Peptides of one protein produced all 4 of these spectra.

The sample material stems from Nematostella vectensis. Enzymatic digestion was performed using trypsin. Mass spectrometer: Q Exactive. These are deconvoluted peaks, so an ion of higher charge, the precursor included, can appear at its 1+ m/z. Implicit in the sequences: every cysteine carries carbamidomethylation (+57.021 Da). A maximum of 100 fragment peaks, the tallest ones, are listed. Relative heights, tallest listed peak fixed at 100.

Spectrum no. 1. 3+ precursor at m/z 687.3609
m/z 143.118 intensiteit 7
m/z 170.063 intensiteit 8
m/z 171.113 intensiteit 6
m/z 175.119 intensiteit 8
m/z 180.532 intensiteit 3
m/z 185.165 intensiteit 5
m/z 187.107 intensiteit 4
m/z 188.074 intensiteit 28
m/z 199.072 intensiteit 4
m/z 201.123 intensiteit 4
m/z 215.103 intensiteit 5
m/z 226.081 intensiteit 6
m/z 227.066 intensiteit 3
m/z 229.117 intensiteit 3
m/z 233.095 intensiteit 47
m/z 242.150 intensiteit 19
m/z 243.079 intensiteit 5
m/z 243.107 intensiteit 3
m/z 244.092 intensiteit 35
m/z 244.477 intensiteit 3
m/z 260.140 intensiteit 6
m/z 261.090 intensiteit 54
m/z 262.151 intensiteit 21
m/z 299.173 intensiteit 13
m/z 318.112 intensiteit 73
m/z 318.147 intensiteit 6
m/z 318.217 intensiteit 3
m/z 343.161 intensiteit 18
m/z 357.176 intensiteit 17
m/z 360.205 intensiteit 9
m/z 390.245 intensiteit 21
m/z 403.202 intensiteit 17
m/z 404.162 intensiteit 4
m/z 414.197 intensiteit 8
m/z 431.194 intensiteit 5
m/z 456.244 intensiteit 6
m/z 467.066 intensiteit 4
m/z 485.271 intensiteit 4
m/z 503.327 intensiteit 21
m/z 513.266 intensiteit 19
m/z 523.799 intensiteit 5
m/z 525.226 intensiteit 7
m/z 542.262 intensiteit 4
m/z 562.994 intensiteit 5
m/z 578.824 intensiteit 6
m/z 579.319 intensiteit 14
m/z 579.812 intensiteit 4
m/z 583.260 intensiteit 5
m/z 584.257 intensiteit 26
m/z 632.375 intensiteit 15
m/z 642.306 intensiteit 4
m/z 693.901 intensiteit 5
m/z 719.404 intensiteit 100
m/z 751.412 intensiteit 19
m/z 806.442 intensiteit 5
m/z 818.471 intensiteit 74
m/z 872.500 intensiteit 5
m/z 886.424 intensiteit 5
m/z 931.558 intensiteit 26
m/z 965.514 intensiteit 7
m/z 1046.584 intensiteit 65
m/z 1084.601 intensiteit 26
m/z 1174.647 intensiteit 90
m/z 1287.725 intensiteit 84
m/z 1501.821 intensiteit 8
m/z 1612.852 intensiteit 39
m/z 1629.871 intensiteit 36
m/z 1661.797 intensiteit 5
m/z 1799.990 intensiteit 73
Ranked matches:
- MEGLQDVIQDIVSEIKSR, probability 99%
Peak labels:
* 143.118 = internal GL-28
* 171.113 = internal GL
* 175.119 = y1
* 187.107 = internal VS
* 201.123 = internal DI-28
* 215.103 = internal DV
* 229.117 = internal DI
* 233.095 = a2
* 242.150 = internal LQ
* 243.079 = b2-18
* 244.092 = internal QD
* 261.090 = b2
* 262.151 = y2
* 299.173 = internal GLQ
* 318.112 = b3
* 343.161 = internal QDV
* 357.176 = internal LQD
* 360.205 = y6^2+
* 390.245 = y3
* 403.202 = a4
* 414.197 = internal GLQD
* 431.194 = b4
* 456.244 = internal LQDV
* 503.327 = y4
* 523.799 = y9^2+
* 578.824 = y10-18^2+
* 579.319 = y10-17^2+
* 632.375 = y5
* 693.901 = y12^2+
* 719.404 = y6
* 751.412 = y13^2+
* 806.442 = y14-18^2+
* 818.471 = y7
* 886.424 = b8
* 931.558 = y8
* 1046.584 = y9
* 1174.647 = y10
* 1287.725 = y11
* 1501.821 = y13
* 1612.852 = y14-17
* 1629.871 = y14
* 1799.990 = y16

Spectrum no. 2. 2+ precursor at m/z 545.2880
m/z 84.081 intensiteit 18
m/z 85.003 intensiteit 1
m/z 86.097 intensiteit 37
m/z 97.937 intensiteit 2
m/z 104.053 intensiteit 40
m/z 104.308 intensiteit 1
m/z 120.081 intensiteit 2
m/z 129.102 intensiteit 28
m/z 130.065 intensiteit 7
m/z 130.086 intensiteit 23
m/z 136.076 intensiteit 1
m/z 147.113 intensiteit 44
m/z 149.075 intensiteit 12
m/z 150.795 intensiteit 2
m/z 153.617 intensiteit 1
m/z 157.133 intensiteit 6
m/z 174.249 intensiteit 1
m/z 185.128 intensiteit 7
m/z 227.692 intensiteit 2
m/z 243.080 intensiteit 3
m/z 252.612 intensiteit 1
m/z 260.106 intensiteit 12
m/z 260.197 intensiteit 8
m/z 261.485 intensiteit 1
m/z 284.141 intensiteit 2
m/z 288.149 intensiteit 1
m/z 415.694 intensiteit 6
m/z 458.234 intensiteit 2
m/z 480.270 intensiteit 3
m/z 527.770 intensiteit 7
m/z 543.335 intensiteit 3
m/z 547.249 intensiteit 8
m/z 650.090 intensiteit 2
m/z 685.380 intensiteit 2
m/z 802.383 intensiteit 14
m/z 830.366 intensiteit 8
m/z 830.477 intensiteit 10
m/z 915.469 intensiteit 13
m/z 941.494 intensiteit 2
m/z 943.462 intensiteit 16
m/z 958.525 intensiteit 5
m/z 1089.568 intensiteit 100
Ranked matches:
- MQMRPWLK, probability 99%
Peak labels:
* 84.081 = imm K-17
* 86.097 = imm L/I
* 104.053 = imm M
* 129.102 = y1-18
* 130.086 = y1-17
* 147.113 = y1
* 243.080 = b2-17
* 260.106 = b2
* 260.197 = y2
* 284.141 = internal PW
* 288.149 = internal MR
* 415.694 = b6^2+
* 543.335 = y4
* 547.249 = b4
* 830.477 = y6
* 915.469 = a7
* 941.494 = y7-17
* 943.462 = b7
* 958.525 = y7
* 1089.568 = precursor

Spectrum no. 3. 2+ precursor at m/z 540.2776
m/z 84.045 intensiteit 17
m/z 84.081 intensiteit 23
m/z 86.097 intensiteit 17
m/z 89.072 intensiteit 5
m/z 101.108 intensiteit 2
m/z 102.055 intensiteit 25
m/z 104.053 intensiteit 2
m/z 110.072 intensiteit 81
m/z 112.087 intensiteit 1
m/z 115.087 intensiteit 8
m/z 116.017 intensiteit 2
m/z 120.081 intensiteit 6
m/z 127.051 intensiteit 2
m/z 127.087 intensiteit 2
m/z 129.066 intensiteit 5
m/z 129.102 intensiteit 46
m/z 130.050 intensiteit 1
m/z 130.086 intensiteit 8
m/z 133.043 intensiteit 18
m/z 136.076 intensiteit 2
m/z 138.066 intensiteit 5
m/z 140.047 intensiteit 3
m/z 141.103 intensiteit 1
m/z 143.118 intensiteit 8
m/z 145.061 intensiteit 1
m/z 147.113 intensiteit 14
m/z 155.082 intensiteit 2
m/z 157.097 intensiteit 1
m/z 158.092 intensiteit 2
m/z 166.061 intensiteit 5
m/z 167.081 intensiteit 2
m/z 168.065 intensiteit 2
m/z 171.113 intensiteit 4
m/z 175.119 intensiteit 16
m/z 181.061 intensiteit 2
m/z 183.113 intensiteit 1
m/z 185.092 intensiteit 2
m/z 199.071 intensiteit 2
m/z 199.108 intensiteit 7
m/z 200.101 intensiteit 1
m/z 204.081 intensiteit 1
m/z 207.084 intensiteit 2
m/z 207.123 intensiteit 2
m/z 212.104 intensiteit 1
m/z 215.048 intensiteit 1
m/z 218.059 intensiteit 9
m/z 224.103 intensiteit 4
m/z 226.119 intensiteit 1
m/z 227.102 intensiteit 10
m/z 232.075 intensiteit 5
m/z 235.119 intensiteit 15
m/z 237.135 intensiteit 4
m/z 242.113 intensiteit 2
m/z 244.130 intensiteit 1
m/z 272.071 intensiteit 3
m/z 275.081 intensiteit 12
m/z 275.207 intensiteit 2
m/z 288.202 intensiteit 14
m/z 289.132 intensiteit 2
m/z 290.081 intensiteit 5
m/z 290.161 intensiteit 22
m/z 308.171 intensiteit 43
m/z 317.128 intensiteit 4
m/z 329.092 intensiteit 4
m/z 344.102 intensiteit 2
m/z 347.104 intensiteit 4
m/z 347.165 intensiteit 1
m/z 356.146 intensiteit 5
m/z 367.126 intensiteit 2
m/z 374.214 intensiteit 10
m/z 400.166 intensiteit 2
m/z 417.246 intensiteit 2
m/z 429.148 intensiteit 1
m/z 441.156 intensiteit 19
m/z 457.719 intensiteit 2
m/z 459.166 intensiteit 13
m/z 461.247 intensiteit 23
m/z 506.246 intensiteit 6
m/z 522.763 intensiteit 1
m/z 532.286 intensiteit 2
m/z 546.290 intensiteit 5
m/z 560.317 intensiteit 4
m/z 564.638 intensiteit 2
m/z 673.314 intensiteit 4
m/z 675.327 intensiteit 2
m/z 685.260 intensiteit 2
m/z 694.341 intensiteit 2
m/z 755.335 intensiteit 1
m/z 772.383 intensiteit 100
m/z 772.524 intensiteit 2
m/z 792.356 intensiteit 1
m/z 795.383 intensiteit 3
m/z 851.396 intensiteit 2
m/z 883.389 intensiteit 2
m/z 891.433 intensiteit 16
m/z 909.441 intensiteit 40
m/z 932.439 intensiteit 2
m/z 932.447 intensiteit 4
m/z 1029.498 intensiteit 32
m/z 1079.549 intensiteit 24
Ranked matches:
- AVHPEEELR, probability 99%
Peak labels:
* 84.045 = imm E-18
* 86.097 = imm L/I
* 102.055 = imm E
* 110.072 = imm H
* 112.087 = imm R-17
* 143.118 = a2
* 158.092 = y1-17
* 171.113 = b2
* 175.119 = y1
* 199.108 = internal PE-28
* 207.123 = internal HP-28
* 227.102 = internal PE
* 235.119 = internal HP
* 237.135 = internal VH
* 288.202 = y2
* 290.161 = b3-18
* 308.171 = b3
* 356.146 = internal PEE
* 417.246 = y3
* 546.290 = y4
* 675.327 = y5
* 772.383 = y6
* 792.356 = b7
* 891.433 = y7-18
* 909.441 = y7
* 1079.549 = precursor

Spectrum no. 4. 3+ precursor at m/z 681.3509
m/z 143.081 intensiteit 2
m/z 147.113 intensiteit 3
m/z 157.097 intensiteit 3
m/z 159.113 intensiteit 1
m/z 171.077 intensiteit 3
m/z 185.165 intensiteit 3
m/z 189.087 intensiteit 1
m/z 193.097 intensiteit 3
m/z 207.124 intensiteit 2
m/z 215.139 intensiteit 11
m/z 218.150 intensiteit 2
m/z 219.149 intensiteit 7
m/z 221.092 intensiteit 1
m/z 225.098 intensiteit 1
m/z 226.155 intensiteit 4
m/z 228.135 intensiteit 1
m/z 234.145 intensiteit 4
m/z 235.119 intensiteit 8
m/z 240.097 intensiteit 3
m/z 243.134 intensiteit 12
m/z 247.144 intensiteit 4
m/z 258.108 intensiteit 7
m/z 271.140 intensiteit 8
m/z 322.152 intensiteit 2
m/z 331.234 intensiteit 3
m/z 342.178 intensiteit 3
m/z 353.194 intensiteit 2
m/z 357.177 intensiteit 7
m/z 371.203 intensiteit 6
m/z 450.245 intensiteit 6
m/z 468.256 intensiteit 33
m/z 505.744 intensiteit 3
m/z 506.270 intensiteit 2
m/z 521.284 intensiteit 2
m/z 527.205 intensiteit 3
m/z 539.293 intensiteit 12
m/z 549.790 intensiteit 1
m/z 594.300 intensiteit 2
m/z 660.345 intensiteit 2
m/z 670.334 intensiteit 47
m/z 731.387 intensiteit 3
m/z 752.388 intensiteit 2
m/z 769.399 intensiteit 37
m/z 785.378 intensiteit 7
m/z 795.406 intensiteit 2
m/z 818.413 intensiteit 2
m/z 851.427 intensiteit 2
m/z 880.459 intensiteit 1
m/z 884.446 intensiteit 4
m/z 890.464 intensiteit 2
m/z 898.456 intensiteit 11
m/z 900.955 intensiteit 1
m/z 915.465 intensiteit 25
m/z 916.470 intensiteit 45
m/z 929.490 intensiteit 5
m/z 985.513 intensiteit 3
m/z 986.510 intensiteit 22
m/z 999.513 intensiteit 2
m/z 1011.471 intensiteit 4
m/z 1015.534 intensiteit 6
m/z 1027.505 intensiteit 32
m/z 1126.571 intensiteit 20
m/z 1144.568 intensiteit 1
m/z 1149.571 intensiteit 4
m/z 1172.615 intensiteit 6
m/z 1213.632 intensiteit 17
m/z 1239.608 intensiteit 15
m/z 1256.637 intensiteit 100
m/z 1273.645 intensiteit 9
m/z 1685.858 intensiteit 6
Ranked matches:
- IENPKTSQEVFVMAPHSK, probability 99%
Peak labels:
* 147.113 = y1
* 171.077 = internal TS-18
* 189.087 = internal TS
* 207.124 = internal PH-28
* 215.139 = a2
* 219.149 = internal VF-28
* 225.098 = internal HS
* 226.155 = internal PK
* 234.145 = y2
* 235.119 = internal PH
* 240.097 = internal QE-18
* 243.134 = b2
* 247.144 = internal VF
* 258.108 = internal QE
* 322.152 = internal PHS
* 353.194 = y3-18
* 357.177 = b3
* 371.203 = y3
* 450.245 = y4-18
* 468.256 = y4
* 505.744 = b9-17^2+
* 521.284 = y5-18
* 539.293 = y5
* 670.334 = y6
* 769.399 = y7
* 880.459 = b8-18
* 898.456 = b8
* 916.470 = y8
* 999.513 = a9
* 1015.534 = y9
* 1027.505 = b9
* 1126.571 = b10
* 1273.645 = b11
* 1685.858 = y15

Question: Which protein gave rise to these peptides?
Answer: Vitellogenin (NEMVEDRAFT_v1g205229, A7S177).

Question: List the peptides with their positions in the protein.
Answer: AVHPEEELR (362-370), MEGLQDVIQDIVSEIKSR (768-785), MQMRPWLK (987-994), IENPKTSQEVFVMAPHSK (1009-1026).

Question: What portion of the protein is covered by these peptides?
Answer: 4% of the sequence (53 out of 1488 residues).